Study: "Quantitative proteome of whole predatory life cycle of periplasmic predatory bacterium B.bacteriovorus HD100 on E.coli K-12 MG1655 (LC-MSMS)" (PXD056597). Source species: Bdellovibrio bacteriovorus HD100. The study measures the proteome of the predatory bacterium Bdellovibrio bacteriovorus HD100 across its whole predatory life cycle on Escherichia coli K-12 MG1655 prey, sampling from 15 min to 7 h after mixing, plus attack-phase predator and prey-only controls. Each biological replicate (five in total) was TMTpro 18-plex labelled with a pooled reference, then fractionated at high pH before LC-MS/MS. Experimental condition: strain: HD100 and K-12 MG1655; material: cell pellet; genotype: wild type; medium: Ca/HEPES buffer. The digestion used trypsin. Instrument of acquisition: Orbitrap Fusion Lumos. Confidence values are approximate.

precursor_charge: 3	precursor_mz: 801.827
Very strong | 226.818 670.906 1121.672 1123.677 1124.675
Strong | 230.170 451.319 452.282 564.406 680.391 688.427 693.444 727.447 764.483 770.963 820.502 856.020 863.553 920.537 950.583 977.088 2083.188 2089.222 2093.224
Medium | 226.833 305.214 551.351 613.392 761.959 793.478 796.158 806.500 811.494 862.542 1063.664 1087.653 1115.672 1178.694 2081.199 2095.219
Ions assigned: y1 +K(tmtpro) = 451.32 | y2 +L = 564.41 | y3 +E = 693.44 | y4 +A = 764.48 | y5 +V = 863.55 | y6 +S = 950.58 | y7 +L = 1063.66 | y8 +D = 1178.69 | y10++ +IK(tmtpro) = 862.54 | b1 +(tmtpro)-F = 452.28 | b2 +V = 551.35 | b3 +E = 680.39 | b4 +I = 793.48 | b5++ +K(tmtpro) = 613.39 | b6++ +D = 670.91 | b7++ +L = 727.45 | b8++ +S = 770.96 | b9++ +V = 820.50 | b10++ +A = 856.02 | b11++ +E = 920.54 | b12++ +L = 977.09 | b8-H2O++ = 761.96 | b9-H2O++ = 811.49 | prec-NH3+++ = 796.16 | whole tag = 305.21
Rank 1: (tmtpro)-FVEIK(tmtpro)DLSVAELK(tmtpro) [near certain]
Observed mass: 2402.459 Da